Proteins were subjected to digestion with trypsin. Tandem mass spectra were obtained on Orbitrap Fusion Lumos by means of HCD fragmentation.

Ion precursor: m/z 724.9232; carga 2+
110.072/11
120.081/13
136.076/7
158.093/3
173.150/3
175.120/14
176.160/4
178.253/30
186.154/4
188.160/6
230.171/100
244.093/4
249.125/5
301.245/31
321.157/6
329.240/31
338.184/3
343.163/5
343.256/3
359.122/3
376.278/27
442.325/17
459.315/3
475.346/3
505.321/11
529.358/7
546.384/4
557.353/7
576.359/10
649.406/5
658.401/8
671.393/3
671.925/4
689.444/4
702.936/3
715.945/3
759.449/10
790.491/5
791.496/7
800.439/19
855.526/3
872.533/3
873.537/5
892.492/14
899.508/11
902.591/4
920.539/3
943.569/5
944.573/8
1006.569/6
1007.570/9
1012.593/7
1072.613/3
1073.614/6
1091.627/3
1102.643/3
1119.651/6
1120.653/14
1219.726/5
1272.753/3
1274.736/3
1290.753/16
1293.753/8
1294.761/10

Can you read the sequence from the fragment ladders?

For the precursor at m/z 724.9232 in charge state 2+, the neutral mass is 1447.832 Da.

Take water plus a proton (19.018) as the start and read the y series from the C-terminus:
y1 175.120: +156.102 = R
y2 338.184: +163.064 = Y
y 649.406: +311.222 = unidentified residues
y 892.492: +243.086 = a gap (could be D + Q, or E + N, or G + W, in either order)
MH+ exceeds the last y ion by 556.35, corresponding to unidentified residues

b series | from N-terminus | start H+ (1.007):
b1 329.240: +328.233 = V with the terminal +229.16
b2 442.325: +113.085 = L/I
b3 557.353: +115.028 = D
b4 671.393: +114.040 = N
b5 800.439: +129.046 = E
b6 899.508: +99.069 = V
b7 1012.593: +113.085 = L/I
b9 1274.736: +262.143 = a gap (could be V + Y, in either order)
Remaining mass between the last b ion and MH+ - H2O: 156.09 = R

b 1012.593 plus y 338.184 differs from the neutral mass plus two protons by 99.07 = V

The peptide that matches is [+229.1629]-VIDNEVIVYR, with a calculated mass of 1447.824 Da. These steps cannot tell L from I.

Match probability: 99%
Ions assigned: 230.171 [tag ion], 301.245 [a1], 329.240 [b1], 800.439 [b5], 442.325 [b2], 892.492 [y7], 175.120 [y1], 899.508 [b6], 557.353 [b3], 1012.593 [b7], 529.358 [a3], 136.076 [Imm-Y], 321.157 [y2-17], 649.406 [y5], 343.163 [IDN internal], 338.184 [y2], 158.093 [y1-17], 671.393 [b4], 359.122 [DNE internal], 1274.736 [b9]
Probably mixed in: [+229.1629]-VLSETLAEK[+229.1629] (2+), giving 376.278 [y1], 505.321 [y2], 576.359 [y3], 658.401 [b4], 689.444 [y4], 759.449 [b5], 790.491 [y5], 872.533 [b6], 943.569 [b7], 1006.569 [y7], 1072.613 [b8], 1119.651 [y8]